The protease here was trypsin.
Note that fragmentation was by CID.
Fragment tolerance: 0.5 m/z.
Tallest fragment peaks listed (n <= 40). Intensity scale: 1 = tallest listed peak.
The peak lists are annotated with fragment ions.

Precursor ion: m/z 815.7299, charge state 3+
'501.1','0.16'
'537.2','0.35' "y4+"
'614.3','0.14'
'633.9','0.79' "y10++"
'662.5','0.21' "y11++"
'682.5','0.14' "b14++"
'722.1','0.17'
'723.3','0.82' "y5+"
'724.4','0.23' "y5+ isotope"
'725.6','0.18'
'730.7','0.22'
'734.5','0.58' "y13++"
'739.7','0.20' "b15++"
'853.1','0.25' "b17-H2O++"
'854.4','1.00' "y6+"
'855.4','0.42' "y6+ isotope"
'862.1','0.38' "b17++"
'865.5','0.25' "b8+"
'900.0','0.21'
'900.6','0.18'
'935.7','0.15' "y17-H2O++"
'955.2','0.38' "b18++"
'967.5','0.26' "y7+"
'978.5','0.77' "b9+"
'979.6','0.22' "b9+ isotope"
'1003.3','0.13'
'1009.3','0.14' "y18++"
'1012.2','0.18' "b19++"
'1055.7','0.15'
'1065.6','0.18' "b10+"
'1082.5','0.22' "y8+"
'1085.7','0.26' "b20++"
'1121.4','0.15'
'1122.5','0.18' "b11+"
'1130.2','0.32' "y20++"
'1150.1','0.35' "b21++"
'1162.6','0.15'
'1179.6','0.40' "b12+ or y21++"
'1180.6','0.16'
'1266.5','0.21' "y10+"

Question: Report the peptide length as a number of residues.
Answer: Residues: 22.

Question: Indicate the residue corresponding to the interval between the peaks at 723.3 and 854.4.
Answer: The two peaks differ by 131.1; this matches methionine (M), residue mass 131.0.

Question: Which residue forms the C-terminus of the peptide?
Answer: Lysine, K.

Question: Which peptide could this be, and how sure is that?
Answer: SVLEEHGLLSGGPSDIMWNFEK (0.99)

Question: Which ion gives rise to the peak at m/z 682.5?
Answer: m/z 682.5, ion b14++, the first 14 residues (SVLEEHGLLSGGPS), charge 2+.

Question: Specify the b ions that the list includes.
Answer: b8, b9, b10, b11, b14, b15, b17, b18, b19, b20 and b21.